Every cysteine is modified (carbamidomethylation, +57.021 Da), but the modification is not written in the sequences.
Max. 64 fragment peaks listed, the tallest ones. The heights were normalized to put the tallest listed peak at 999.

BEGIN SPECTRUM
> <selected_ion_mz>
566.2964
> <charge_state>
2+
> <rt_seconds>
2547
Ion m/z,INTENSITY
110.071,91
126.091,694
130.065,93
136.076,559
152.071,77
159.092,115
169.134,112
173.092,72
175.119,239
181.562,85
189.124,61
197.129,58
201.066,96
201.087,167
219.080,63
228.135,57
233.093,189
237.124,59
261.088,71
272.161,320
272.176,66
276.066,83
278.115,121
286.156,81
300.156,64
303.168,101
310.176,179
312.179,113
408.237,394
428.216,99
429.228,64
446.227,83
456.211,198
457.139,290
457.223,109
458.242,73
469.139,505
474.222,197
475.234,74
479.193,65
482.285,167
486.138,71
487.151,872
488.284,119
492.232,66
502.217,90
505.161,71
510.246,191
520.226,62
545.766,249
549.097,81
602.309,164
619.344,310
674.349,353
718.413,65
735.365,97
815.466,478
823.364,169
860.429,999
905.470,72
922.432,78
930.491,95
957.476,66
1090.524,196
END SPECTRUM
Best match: TK(+42.01)WADEALR
ID confidence: fairly confident, 95%
Mods: acetylation on K2
Theoretical neutral mass: 1130.5720 Da
Precursor error: +5.5 ppm
Protein match: GTP-binding protein RHO2 (RHO2, P06781)
Position in protein: 99-107
Order not fixed by the main ion series: T1-K2, A4-D5, E6-L8
Peak identities:
- K(ac)-NH3 immonium, 126.09
- W immonium, 159.09
- y1, 175.12
- b2, 272.16
- b3, 458.24
- y4, 488.28
- y6, 674.35
- y7, 860.43
- b8, 957.48

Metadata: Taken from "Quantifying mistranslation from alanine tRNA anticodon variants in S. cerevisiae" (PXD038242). Derived from Saccharomyces cerevisiae. Recorded for this sample: material: cells; medium: medium lacking leucine and uracil. The sample was digested using trypsin. Mass spectrometer: Orbitrap Eclipse. Fragmentation method: HCD.